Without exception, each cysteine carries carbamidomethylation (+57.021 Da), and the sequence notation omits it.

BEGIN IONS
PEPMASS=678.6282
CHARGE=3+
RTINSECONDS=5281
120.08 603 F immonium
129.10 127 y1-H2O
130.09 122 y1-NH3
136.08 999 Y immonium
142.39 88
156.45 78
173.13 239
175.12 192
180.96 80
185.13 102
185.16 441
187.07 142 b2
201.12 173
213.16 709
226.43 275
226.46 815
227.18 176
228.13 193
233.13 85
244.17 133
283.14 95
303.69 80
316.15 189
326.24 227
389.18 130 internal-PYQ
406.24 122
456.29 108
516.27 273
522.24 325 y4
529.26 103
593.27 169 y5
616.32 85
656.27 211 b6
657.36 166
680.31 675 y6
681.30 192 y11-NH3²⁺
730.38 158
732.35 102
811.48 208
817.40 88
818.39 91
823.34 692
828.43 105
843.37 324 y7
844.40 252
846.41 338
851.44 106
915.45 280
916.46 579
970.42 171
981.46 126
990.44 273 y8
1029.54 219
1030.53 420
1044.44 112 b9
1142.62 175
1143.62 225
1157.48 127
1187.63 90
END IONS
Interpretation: ADGPWEPYQFYSASCQK
Confidence in the match: high, 90%
Theoretical neutral mass: 2032.8625 Da
Mass error: +0.1 ppm
Matched intensity: 31%
Cleavages seen: 7 of 16
Taxon: Homo sapiens
Precursor neutral mass: 2032.863 Da
Stretches of unproven order: A1-D2, G3-E6, P7-Q9, S14-K17
Further peaks fit a co-eluting peptide: LVILANNCPALR [z=2] - 175.12 is y1 | 213.16 is b2 | 326.24 is b3 | 456.29 is y4 | 616.32 is y5 | 915.45 is y8

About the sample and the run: The specimen is from Homo sapiens. Sample details: material: decellularized placental extracellular matrix. Cleaved with trypsin. Source instrument: Orbitrap Exploris 480.